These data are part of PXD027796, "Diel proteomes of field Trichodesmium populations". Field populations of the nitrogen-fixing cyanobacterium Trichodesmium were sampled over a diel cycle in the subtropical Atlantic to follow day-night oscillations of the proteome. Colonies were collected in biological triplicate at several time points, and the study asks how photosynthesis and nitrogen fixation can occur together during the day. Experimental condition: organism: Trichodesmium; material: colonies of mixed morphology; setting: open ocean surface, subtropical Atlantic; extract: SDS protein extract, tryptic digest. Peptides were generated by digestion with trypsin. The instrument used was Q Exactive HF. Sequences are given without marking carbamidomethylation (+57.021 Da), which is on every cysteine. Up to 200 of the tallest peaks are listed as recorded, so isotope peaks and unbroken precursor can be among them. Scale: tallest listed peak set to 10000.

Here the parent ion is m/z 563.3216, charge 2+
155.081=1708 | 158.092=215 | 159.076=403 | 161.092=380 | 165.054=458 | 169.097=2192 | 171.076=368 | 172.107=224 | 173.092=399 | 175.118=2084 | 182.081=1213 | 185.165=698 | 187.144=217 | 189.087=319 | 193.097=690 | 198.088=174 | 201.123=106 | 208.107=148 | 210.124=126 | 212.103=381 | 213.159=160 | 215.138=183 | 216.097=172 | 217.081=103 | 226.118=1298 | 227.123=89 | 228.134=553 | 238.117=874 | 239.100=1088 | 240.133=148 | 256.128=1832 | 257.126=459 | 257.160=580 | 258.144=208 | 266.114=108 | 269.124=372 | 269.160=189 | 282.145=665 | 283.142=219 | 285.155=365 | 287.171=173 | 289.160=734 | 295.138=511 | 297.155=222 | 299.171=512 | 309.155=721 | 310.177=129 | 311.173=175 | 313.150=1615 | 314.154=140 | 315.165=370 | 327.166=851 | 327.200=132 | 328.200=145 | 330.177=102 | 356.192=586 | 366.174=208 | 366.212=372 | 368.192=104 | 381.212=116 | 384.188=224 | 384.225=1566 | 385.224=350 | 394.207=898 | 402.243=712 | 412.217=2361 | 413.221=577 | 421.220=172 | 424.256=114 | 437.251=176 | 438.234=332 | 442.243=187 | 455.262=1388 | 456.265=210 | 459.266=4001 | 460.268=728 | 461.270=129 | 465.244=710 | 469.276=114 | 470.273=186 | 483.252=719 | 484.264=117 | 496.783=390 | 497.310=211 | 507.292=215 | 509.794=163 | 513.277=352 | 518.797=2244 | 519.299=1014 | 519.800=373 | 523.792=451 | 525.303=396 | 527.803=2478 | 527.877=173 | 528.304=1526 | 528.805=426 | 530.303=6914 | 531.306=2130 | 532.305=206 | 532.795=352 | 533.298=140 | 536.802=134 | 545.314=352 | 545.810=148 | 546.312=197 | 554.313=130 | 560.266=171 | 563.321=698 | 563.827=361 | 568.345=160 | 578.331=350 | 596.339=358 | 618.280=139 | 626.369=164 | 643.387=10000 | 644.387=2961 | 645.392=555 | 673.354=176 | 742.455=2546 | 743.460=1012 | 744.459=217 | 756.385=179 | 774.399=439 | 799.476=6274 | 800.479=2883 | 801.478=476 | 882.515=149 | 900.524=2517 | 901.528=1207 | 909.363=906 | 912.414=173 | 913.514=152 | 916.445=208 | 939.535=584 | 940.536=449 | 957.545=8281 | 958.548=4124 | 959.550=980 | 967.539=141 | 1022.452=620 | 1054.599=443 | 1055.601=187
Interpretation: APGTGVIAGGAVR, probability 0.99
Modifications: none
Calculated mass: 1124.6302 Da
Share of listed intensity explained: 82%
Cleavages seen: 10 of 12
Precursor neutral mass: 1124.629 Da
Order not fixed by the main ion series: G10-V12
Fragment ions: 643.387 y(7), 957.545 y(11), 530.303 y(6), 799.476 y(9), 958.548 y(11) isotope, 459.266 y(5), 644.387 y(7) isotope, 800.479 y(9) isotope, 742.455 y(8), 900.524 y(10), 527.803 y(12)++, 412.217 internal PGTGV, 518.797 y(12)-H2O++, 169.097 b(2), 531.306 y(6) isotope, 175.118 y(1), 256.128 internal PGT, 155.081 internal PG, 313.150 internal PGTG, 528.304 y(12)++ isotope, 455.262 a(6), 226.118 b(3), 901.528 y(10) isotope, 519.299 y(12)-H2O++ isotope, 743.460 y(8) isotope, 959.550 y(11) 2nd isotope, 238.117 internal PGT-H2O, 327.166 b(4), 460.268 y(5) isotope, 309.155 b(4)-H2O, 483.252 b(6), 402.243 y(4), 465.244 b(6)-H2O, 185.165 internal VI-CO, 563.321 p++, 356.192 a(5), 939.535 y(11)-H2O, 257.160 y(2)-NH3, 413.221 internal PGTGV isotope, 645.392 y(7) 2nd isotope, 228.134 internal GAV, 299.171 a(4), 801.478 y(9) 2nd isotope, 940.536 y(11)-H2O isotope, 1054.599 y(12), 528.805 y(12)++ 2nd isotope, 159.076 internal GT, 525.303 internal PGTGVI, 519.800 y(12)-H2O++ 2nd isotope, 315.165 internal GTGV, 285.155 internal GGAV, 563.827 p++ isotope, 596.339 b(7), 513.277 y(6)-NH3, 578.331 b(7)-H2O, 384.188 b(5), 744.459 y(8) 2nd isotope, 158.092 y(1)-NH3, 456.265 a(6) isotope, 258.144 internal TGV, 366.174 b(5)-H2O, 532.305 y(6) 2nd isotope, 1055.601 y(12) isotope, 442.243 y(5)-NH3, 470.273 y(11)-H2O++, 198.088 internal GTG-H2O, 216.097 internal GTG, 213.159 internal VI, 568.345 a(7), 882.515 y(10)-H2O, 240.133 internal TGV-H2O, 208.107 b(3)-H2O, 328.200 y(3)-NH3, 314.154 internal PGTG isotope, 554.313 p-H2O++, 461.270 y(5) 2nd isotope, 227.123 b(3) isotope